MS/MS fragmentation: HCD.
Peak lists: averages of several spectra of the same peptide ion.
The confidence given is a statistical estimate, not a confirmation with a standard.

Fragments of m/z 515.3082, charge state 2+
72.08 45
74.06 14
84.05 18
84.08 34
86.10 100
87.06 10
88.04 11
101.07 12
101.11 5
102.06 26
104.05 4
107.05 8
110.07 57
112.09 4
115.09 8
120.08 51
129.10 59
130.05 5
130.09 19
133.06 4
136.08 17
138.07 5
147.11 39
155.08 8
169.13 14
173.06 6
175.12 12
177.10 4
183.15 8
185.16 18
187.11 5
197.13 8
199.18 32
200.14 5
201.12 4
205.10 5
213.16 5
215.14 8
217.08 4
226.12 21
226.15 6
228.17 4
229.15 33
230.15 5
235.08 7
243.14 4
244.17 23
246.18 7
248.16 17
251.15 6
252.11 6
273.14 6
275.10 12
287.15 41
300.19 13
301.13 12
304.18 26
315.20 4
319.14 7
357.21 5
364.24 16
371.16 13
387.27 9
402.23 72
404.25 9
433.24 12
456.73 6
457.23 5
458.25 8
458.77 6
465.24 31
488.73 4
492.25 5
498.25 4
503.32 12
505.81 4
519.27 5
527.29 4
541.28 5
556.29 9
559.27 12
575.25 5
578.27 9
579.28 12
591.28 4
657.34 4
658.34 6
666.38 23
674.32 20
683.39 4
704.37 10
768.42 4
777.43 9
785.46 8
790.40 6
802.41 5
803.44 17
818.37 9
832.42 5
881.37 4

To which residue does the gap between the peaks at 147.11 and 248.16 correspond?
The distance between the peaks is 101.05, which fits the residue mass of threonine (T), 101.05.

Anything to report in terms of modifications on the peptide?
None to report.

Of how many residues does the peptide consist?
Residue count: 9.

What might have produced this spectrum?
LIHYVGVTK
P(correct): 99%

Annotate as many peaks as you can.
{"147.11": "y1", "248.16": "y2", "404.25": "y4", "503.32": "y5", "666.38": "y6", "803.44": "y7", "402.23": "y7^2", "458.77": "y8^2", "364.24": "b3", "527.29": "b4", "683.39": "b6", "129.10": "y1-H2O", "130.09": "y1-NH3", "230.15": "y2-H2O", "199.18": "a2", "357.21": "int VGVT", "457.23": "int HYVG", "72.08": "V immonium", "74.06": "T immonium", "84.08": "K-NH3 immonium", "86.10": "L/I immonium", "101.11": "K immonium", "110.07": "H immonium", "136.08": "Y immonium"}

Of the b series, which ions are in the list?
b3, b4 and b6.

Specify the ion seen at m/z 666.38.
m/z 666.38 is assigned as y6, that is, the last 6 residues (YVGVTK), charge 1+.